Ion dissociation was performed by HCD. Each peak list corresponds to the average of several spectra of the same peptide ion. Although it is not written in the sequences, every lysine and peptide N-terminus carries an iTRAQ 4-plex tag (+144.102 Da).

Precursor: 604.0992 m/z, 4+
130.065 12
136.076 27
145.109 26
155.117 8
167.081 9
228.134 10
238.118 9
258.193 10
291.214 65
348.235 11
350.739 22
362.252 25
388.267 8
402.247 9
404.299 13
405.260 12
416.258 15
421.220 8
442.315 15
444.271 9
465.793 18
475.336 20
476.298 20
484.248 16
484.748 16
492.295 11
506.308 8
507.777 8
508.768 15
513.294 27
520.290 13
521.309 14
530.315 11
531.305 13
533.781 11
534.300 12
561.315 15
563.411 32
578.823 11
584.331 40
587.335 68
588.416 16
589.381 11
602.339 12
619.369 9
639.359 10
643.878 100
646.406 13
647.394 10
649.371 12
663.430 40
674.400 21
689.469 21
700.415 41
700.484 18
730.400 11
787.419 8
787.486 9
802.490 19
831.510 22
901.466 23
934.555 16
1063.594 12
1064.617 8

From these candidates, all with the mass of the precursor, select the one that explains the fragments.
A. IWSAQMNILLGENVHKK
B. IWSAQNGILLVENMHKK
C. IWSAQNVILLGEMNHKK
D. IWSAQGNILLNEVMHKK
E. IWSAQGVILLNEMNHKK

Select D (IWSAQGNILLNEVMHKK).

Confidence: 99%
Assignments:
  291.214 y1 +K
  563.411 y2 +K
  350.739 y3++ +H
  831.510 y4 +M
  416.258 y4++
  465.793 y5++ +V
  530.315 y6++ +E
  587.335 y7++ +N
  643.878 y8++ +L
  700.415 y9++ +L
  258.193 b1 +I
  444.271 b2 +W
  531.305 b3 +S
  602.339 b4 +A
  730.400 b5 +Q
  787.419 b6 +G
  901.466 b7 +N
  521.309 y6-H2O++
  578.823 y7-NH3++
  513.294 b3-H2O
  584.331 b4-H2O
  228.134 internal NI
  145.109 intact tag